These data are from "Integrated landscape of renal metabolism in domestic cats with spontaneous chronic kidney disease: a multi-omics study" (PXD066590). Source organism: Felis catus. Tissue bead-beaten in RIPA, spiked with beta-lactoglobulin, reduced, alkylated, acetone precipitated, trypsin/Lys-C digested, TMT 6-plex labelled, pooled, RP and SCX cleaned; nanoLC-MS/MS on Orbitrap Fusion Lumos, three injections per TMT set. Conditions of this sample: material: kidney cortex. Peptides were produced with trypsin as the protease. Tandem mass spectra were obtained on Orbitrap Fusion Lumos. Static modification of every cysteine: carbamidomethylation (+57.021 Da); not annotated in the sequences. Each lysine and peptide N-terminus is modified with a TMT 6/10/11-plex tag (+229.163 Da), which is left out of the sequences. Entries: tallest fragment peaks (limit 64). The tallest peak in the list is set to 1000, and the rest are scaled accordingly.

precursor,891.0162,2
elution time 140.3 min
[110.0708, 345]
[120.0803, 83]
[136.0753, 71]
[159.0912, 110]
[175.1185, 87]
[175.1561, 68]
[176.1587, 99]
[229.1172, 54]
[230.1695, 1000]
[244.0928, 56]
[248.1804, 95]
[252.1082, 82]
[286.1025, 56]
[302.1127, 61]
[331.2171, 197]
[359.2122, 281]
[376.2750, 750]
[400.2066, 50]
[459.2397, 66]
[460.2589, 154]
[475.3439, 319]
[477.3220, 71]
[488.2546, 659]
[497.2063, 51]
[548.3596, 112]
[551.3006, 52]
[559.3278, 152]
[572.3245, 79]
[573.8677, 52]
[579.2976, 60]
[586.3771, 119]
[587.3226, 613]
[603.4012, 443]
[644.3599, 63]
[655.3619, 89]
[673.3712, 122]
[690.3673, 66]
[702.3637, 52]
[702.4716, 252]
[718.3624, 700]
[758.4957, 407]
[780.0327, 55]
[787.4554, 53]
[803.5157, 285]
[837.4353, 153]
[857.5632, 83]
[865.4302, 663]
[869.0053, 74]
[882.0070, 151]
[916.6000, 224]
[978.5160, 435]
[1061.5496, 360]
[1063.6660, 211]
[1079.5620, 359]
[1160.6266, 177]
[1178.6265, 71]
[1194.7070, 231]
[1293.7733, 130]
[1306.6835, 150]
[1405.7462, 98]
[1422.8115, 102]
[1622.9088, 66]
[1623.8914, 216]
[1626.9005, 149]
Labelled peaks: 376.28 -> y1, 475.34 -> y2, 603.40 -> y3, 702.47 -> y4, 803.52 -> y5, 916.60 -> y6, 1063.67 -> y7, 1194.71 -> y8, 1293.77 -> y9, 1422.81 -> y10, 359.21 -> b1, 488.25 -> b2, 587.32 -> b3, 718.36 -> b4, 865.43 -> b5, 978.52 -> b6, 1079.56 -> b7, 1178.63 -> b8, 1306.68 -> b9, 1405.75 -> b10, 586.38 -> y3-NH3, 1061.55 -> b7-H2O, 1160.63 -> b8-H2O, 331.22 -> a1, 460.26 -> a2, 559.33 -> a3, 690.37 -> a4, 837.44 -> a5, 882.01 -> prec-H2O^2, 229.12 -> internal-EV, 120.08 -> immonium F, 230.17 -> cleaved tag
Putative IDs:
#1 EEVMFLTVQVK: 0.99
Monoisotopic mass: 1780.0210 Da
Error: -1.8 ppm
Explained intensity: 75%
Backbone bonds with an ion: 10 of 10
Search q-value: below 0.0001
From protein: Alpha-2-macroglobulin (A2M, A0ABI7YCN6)
Protein positions: 87-97
Organism: Felis catus
Order not shown by the fragments: none